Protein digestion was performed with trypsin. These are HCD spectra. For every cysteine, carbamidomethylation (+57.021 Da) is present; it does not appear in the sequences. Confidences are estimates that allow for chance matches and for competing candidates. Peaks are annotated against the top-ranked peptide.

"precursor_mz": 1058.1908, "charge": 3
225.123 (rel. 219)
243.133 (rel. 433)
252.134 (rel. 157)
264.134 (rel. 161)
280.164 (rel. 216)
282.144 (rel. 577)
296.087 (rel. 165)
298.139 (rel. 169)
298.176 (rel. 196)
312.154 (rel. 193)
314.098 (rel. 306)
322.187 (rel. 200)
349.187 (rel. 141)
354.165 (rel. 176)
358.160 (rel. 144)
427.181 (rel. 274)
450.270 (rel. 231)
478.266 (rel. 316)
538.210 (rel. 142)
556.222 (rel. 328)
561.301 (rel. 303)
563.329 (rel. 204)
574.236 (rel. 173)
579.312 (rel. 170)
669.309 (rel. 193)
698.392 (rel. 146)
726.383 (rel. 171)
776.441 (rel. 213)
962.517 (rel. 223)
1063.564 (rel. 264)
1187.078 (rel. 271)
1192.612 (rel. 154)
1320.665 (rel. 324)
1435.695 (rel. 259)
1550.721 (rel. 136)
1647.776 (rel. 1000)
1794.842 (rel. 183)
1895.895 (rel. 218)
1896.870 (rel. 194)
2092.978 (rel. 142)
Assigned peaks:
322.19 → y2
563.33 → y4
776.44 → y6
962.52 → y7
1063.56 → y8
1192.61 → y9
1320.67 → y10
1435.70 → y11
1550.72 → y12
1647.78 → y13
1794.84 → y14
1895.90 → y15
1187.08 → y20^2+
243.13 → b2
574.24 → b5
225.12 → b2-18
354.17 → b3-18
556.22 → b5-18
669.31 → b6-18
264.13 → internal-PPS-18
280.16 → internal-PVT-18
282.14 → internal-PPS
298.18 → internal-PVT
358.16 → internal-LED
478.27 → internal-PPSPV
579.31 → internal-PPSPVT
Shortlist:
* ELEDSIIPPSPVTFPDDQETWNVQLFR [99%]
Formula: C144H214N34O47
Theoretical neutral mass: 3171.5401 Da
Explained intensity: 72%
Bonds covered: 15 of 26
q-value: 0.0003
Stretches of unproven order: E1-L2, E3-S5, P8-V12, N22-V23, Q24-L25, F26-R27